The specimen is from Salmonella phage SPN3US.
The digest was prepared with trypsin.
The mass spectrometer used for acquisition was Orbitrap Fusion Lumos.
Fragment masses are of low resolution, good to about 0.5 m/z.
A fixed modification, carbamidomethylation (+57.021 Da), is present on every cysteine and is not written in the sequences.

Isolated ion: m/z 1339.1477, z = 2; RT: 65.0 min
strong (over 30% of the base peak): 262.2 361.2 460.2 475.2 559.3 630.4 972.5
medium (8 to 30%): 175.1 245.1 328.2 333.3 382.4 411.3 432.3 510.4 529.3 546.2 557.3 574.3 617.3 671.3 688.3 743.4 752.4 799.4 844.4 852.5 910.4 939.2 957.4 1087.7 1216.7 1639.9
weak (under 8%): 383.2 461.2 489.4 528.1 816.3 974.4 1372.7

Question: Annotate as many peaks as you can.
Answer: {"460.2": "y4", "630.4": "y6", "361.2": "y3", "559.3": "y5", "262.2": "y2", "972.5": "y9", "475.2": "b5", "574.3": "b6", "844.4": "y8", "546.2": "a6", "175.1": "y1", "743.4": "y7", "1087.7": "y10", "1216.7": "y11", "688.3": "b7", "557.3": "b6-NH3", "799.4": "b8-NH3", "957.4": "b10-NH3", "328.2": "b4", "245.1": "y2-NH3", "671.3": "b7-NH3", "852.5": "y16 2+", "816.3": "b8", "974.4": "b10", "461.2": "y4 M+1", "1372.7": "y13"}

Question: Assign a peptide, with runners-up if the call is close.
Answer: AAGQM(+15.99)VNQGTPM(+15.99)SGVEDQTIAVVVSR (0.99)